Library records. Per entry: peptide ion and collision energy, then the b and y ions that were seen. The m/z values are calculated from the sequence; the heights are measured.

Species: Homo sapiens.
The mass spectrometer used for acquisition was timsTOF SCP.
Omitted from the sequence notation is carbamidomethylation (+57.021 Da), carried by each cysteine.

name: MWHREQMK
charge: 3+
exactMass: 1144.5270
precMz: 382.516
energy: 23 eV
moz: [507.751, 414.711, 455.186, 535.254, 868.388, 434.698, 691.356, 406.212, 740.330, 278.153, 828.414]
rel: [100.0, 67.7, 61.0, 51.1, 48.4, 39.5, 31.8, 30.5, 27.8, 26.5, 26.5]
ann: ["y7++", "y6++", "b3+", "y4+", "b6+", "b6++", "y5+", "y3+", "b5+", "y2+", "y6+"]

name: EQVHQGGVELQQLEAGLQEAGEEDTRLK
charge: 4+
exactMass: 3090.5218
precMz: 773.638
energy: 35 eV
moz: [943.976, 964.448, 723.365, 539.270, 603.299, 509.762, 667.328, 879.947, 823.405, 482.728, 758.884, 494.236, 823.910, 622.294, 723.870, 632.373, 835.406, 736.337, 1178.603]
rel: [100.0, 99.2, 96.1, 95.4, 93.8, 82.2, 77.5, 76.8, 76.0, 73.6, 64.4, 62.8, 57.4, 42.6, 41.9, 31.0, 28.7, 15.5, 7.0]
ann: ["y17++", "b9+", "y13++", "b10++", "b11++", "y9++", "b12++", "y16++", "y15++", "b9++", "y14++", "b4+", "b15++", "b5+", "b13++", "y5+", "b8+", "b7+", "y21++"]

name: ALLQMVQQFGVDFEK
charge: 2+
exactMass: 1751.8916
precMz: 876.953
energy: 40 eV
moz: [969.468, 656.380, 1097.526, 538.251, 557.312, 694.341]
rel: [100.0, 87.6, 75.3, 60.5, 60.5, 33.3]
ann: ["y8+", "b6+", "y9+", "y4+", "b5+", "y6+"]

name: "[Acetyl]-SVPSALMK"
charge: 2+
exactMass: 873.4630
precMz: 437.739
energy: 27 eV
moz: [646.359, 278.153, 484.240, 391.237, 549.307]
rel: [100.0, 90.8, 79.8, 71.6, 9.2]
ann: ["y6+", "y2+", "b5+", "y3+", "y5+"]

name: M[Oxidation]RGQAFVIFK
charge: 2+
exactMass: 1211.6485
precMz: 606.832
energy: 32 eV
moz: [294.181, 489.224, 806.398, 1066.550, 407.265, 707.329, 1065.620, 506.334, 560.261, 919.482, 653.402, 909.519]
rel: [100.0, 100.0, 83.4, 72.2, 68.9, 51.0, 40.4, 39.7, 37.7, 37.7, 21.2, 14.6]
ann: ["y2+", "b4+", "b7+", "b9+", "y3+", "b6+", "y9+", "y4+", "b5+", "b8+", "y5+", "y8+"]

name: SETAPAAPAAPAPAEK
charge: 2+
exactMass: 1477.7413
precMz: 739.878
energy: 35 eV
moz: [444.245, 628.294, 754.409, 851.462, 1090.589, 217.082, 389.167, 318.130, 922.499, 515.282, 612.335, 683.372, 557.257, 725.346, 1161.626, 486.219, 867.421]
rel: [100.0, 93.4, 92.7, 73.7, 73.7, 70.8, 67.9, 67.1, 57.7, 56.9, 56.2, 48.9, 47.4, 44.5, 33.6, 26.3, 15.3]
ann: ["y4+", "b7+", "y8+", "y9+", "y12+", "b2+", "b4+", "b3+", "y10+", "y5+", "y6+", "y7+", "b6+", "b8+", "y13+", "b5+", "b10+"]

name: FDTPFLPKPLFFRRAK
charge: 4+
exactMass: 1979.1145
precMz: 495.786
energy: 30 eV
moz: [686.932, 364.150, 517.817, 461.203, 608.271, 630.390, 808.993, 760.467]
rel: [100.0, 88.6, 68.7, 52.4, 49.4, 46.4, 43.4, 31.3]
ann: ["y11++", "b3+", "y8++", "b4+", "b5+", "y10++", "y13++", "y12++"]

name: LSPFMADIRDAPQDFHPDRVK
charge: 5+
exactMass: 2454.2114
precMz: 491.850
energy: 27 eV
moz: [614.362, 571.291, 507.262, 307.685, 376.214, 449.748, 402.282, 445.245, 751.421, 517.309]
rel: [100.0, 82.7, 78.2, 73.1, 69.9, 68.6, 67.3, 62.2, 59.6, 13.5]
ann: ["y5+", "y9++", "y8++", "y5++", "y6++", "y7++", "y3+", "b4+", "y6+", "y4+"]

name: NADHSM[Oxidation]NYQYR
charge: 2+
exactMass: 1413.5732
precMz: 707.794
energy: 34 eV
moz: [977.415, 629.304, 525.205, 890.383, 743.347, 438.173, 466.241]
rel: [100.0, 94.4, 87.8, 76.7, 62.2, 60.0, 45.6]
ann: ["y7+", "y4+", "b5+", "y6+", "y5+", "b4+", "y3+"]

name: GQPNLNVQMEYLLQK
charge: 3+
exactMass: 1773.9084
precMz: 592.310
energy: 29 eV
moz: [795.421, 924.486, 664.403, 510.267, 388.255, 624.310, 793.445]
rel: [100.0, 83.7, 78.3, 72.1, 71.3, 55.0, 48.8]
ann: ["y13++", "y7+", "y5+", "b5+", "y3+", "b6+", "y6+"]

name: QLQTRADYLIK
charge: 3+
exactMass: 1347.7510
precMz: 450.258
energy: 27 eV
moz: [545.288, 610.854, 554.311, 439.758, 490.282, 471.256, 722.408, 536.344]
rel: [100.0, 85.5, 81.2, 77.3, 47.8, 27.7, 22.6, 18.9]
ann: ["b9++", "y10++", "y9++", "y7++", "y8++", "b4+", "y6+", "y4+"]

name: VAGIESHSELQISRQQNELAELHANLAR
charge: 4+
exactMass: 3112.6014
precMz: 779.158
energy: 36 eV
moz: [925.485, 473.283, 818.426, 544.320, 397.735, 341.193, 554.317, 497.775, 882.455, 676.346, 1003.998, 1060.540, 754.397, 470.261, 557.293, 1160.580, 939.477, 910.427, 1096.059, 781.384, 994.543, 794.463, 681.379, 923.506, 1151.569, 694.352, 1107.627, 1285.651]
rel: [100.0, 93.5, 70.3, 69.0, 60.3, 55.5, 53.3, 52.4, 48.5, 45.4, 44.1, 42.8, 40.2, 39.3, 37.5, 37.1, 34.5, 33.2, 28.8, 25.8, 24.5, 23.1, 20.5, 20.1, 13.1, 12.7, 8.7, 3.9]
ann: ["y16++", "y4+", "b15++", "y5+", "y7++", "y6++", "y10++", "y9++", "b16++", "b13++", "b18++", "b19++", "b14++", "b5+", "b6+", "b21++", "b17++", "b9+", "b20++", "b8+", "y9+", "y7+", "y6+", "y8+", "b11+", "b7+", "y10+", "b23++"]